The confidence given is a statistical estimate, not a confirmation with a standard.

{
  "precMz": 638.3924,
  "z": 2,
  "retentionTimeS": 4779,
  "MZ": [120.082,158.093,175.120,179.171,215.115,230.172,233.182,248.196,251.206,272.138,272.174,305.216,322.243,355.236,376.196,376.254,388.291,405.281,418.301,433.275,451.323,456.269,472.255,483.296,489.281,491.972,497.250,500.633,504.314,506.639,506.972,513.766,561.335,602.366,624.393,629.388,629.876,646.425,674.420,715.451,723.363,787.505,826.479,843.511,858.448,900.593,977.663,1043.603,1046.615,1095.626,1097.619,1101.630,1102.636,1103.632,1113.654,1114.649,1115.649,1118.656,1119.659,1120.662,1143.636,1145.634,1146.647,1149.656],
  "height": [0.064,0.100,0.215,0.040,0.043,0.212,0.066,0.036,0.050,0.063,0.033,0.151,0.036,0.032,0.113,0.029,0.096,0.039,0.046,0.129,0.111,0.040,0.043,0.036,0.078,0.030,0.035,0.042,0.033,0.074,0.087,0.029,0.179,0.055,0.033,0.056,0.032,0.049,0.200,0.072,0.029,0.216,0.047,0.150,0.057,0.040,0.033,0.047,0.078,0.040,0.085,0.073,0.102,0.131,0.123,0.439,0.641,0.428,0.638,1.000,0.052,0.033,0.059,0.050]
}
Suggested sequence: (+304.21)-QQLLISGGR
Certainty: 0.99
PTMs: a TMTpro tag on the N-terminus | Calculated monoisotopic mass: 1274.7631 Da | Precursor mass error: +5.6 ppm | Share of listed intensity explained: 28% | Cleavages seen: 6 of 8 | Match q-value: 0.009 | Protein match: DmX-like protein 2 (Dmxl2, Q8BPN8) | Order not shown by the fragments: S6-G8
Peak assignments: 158.093 [y1-NH3+] | 175.120 [y1+] | 215.115 [y2-NH3+] | 272.138 [y3-NH3+] | 305.216 [tag ion] | 355.236 [QLL internal] | 376.196 [y4+] | 405.281 [a1+] | 433.275 [b1+] | 472.255 [y5-NH3+] | 489.281 [y5+] | 561.335 [b2+] | 602.366 [y6+] | 629.388 [precursor-H2O++] | 629.876 [precursor-NH3++] | 646.425 [a3+] | 674.420 [b3+] | 715.451 [y7+] | 787.505 [b4+] | 826.479 [y8-NH3+] | 843.511 [y8+] | 900.593 [b5+]

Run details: The sample was taken from Mus musculus. Recorded for this sample: run type: fraction series; material: hippocampus; fraction: 1. Digest: trypsin. Instrument and fragmentation method: Orbitrap Exploris 480, HCD.